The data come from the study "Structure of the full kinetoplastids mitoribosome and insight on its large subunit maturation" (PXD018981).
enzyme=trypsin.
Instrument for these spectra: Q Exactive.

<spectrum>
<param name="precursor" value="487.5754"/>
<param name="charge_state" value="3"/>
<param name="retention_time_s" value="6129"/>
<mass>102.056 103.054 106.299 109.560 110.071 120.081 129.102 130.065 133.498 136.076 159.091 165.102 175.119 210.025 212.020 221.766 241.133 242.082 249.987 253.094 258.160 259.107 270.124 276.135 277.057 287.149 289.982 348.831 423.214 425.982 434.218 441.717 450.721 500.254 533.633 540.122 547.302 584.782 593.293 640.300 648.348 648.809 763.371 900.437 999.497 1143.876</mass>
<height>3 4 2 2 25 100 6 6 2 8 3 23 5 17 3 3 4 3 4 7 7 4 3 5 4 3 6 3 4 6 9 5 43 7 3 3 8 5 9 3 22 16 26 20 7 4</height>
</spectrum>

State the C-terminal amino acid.
It is arginine (R).

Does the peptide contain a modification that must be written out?
Yes, carbamidomethylation on C9.

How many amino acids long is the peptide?
11 residues long.

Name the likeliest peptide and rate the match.
#1 FQWVHDTLC[+57.0215]VR | firm

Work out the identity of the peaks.
immonium F: 120.081
y7^2+: 450.721
y6: 763.371
immonium H: 110.071
y5: 648.348
y7: 900.437
y10-NH3^2+: 648.809
y3: 434.218
y9^2+: 593.293
y4: 547.302
y8^2+: 500.254
int(HD): 253.094
y8: 999.497
b2: 276.135
y1: 175.119
y7-H2O^2+: 441.717
y9-NH3^2+: 584.782
b2-NH3: 259.107
int(WVH): 423.214
immonium W: 159.091

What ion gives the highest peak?
m/z 120.081 is immonium F: the immonium ion of phenylalanine.

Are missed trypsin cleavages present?
The peptide contains none.